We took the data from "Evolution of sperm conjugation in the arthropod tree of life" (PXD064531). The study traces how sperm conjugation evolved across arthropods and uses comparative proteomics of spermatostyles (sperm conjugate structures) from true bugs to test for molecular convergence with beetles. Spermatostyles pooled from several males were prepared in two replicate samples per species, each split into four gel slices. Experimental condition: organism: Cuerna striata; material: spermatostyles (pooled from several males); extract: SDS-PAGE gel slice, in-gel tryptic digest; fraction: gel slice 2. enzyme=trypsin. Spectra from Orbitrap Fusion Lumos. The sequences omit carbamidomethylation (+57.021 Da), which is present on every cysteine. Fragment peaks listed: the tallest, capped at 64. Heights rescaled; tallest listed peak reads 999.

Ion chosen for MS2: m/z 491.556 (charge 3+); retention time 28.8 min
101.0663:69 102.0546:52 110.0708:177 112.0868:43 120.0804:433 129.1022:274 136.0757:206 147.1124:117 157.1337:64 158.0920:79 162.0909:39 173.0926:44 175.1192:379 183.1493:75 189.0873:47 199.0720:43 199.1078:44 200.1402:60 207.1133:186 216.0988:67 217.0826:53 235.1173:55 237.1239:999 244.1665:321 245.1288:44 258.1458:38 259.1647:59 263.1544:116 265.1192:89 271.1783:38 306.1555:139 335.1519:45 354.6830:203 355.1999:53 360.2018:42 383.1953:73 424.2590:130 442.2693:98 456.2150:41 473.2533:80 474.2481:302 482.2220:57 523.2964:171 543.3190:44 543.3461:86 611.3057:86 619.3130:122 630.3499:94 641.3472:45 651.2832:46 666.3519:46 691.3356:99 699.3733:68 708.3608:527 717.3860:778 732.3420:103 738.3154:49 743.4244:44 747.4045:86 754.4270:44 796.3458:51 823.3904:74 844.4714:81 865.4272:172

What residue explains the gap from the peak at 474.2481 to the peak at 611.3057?
The match is histidine (H): gap 137.0576, residue mass 137.0589.

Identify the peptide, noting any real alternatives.
FSETNADPHNANR (confidence 99%)

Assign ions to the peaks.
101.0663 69 ?
102.0546 52 E immonium
110.0708 177 H immonium
112.0868 43 R-NH3 immonium
120.0804 433 F immonium
129.1022 274 ?
136.0757 206 ?
147.1124 117 ?
157.1337 64 ?
158.0920 79 y1-NH3+
162.0909 39 ?
173.0926 44 ?
175.1192 379 y1+
183.1493 75 ?
189.0873 47 ?
199.0720 43 ?
199.1078 44 ?
200.1402 60 ?
207.1133 186 a2+
216.0988 67 ?
217.0826 53 ?
235.1173 55 ?
237.1239 999 ?
244.1665 321 ?
245.1288 44 ?
258.1458 38 ?
259.1647 59 ?
263.1544 116 ?
265.1192 89 ?
271.1783 38 ?
306.1555 139 y5++
335.1519 45 ?
354.6830 203 y6++
355.1999 53 ?
360.2018 42 y3+
383.1953 73 ?
424.2590 130 ?
442.2693 98 ?
456.2150 41 ?
473.2533 80 ?
474.2481 302 y4+
482.2220 57 ?
523.2964 171 ?
543.3190 44 ?
543.3461 86 ?
611.3057 86 y5+
619.3130 122 ?
630.3499 94 ?
641.3472 45 ?
651.2832 46 ?
666.3519 46 ?
691.3356 99 y6-NH3+
699.3733 68 ?
708.3608 527 y6+
717.3860 778 ?
732.3420 103 ?
738.3154 49 ?
743.4244 44 ?
747.4045 86 ?
754.4270 44 ?
796.3458 51 ?
823.3904 74 y7+
844.4714 81 ?
865.4272 172 ?

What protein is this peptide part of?
Fatty acid desaturase domain-containing protein (g.27732, A0A1B6GKP5, Cuerna arida), residues 138 to 150 (not unique: other genes encoding it, 1).

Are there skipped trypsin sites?
None.